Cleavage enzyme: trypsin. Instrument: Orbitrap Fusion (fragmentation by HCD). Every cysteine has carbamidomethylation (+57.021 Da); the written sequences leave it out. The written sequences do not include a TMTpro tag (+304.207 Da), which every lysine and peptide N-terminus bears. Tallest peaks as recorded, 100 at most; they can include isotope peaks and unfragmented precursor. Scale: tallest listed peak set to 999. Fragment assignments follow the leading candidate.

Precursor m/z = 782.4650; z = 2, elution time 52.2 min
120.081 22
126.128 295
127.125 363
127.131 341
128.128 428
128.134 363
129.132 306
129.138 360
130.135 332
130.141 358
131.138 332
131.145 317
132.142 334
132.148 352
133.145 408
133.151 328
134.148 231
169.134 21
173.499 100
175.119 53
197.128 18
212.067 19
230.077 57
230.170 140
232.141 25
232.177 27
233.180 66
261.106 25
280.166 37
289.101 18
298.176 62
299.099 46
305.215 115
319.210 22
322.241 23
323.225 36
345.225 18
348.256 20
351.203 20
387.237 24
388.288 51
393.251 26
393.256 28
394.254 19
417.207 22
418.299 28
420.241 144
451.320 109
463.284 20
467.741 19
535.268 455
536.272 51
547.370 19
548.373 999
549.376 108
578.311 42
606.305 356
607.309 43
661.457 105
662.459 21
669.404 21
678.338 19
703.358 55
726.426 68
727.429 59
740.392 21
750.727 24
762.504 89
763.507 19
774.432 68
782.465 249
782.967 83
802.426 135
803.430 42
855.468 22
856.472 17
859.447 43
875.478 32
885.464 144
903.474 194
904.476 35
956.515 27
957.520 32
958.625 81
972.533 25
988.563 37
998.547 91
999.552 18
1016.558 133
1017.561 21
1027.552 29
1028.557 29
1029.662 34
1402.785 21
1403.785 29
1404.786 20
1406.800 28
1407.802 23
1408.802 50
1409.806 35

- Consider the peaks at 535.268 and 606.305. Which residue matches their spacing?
  The observed gap, 71.037, agrees with the residue mass of alanine (A), 71.037.

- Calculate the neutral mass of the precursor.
  1562.915 Da; that is (m/z − 1.00728) times 2.

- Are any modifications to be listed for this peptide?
  The answer is no.

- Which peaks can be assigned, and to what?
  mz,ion
451.320,y1
548.373,y2
661.457,y3
762.504,y4
958.625,y6
1029.662,y7
420.241,b1
535.268,b2
606.305,b3
703.358,b4
802.426,b5
903.474,b6
1016.558,b7
885.464,b6-H2O
998.547,b7-H2O
578.311,a3
774.432,a5
875.478,a6
988.563,a7
782.465,parent++
169.134,internal PV-CO
197.128,internal PV
280.166,internal PVT-H2O
298.176,internal PVT
305.215,cleaved tag
126.128,tag reporter
127.125,tag reporter
127.131,tag reporter
128.128,tag reporter
128.134,tag reporter
129.132,tag reporter
129.138,tag reporter
130.135,tag reporter
130.141,tag reporter
131.138,tag reporter
131.145,tag reporter
132.142,tag reporter
132.148,tag reporter
133.145,tag reporter
133.151,tag reporter
134.148,tag reporter
536.272,b2 M+1
549.376,y2 M+1
607.309,b3 M+1
662.459,y3 M+1
763.507,y4 M+1
782.967,parent++ M+1
803.430,b5 M+1
904.476,b6 M+1
999.552,b7-H2O M+1
1017.561,b7 M+1

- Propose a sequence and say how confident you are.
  {"DDAPVTLPK": "secure"}

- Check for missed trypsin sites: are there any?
  No.

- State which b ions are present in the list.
  b1, b2, b3, b4, b5, b6 and b7.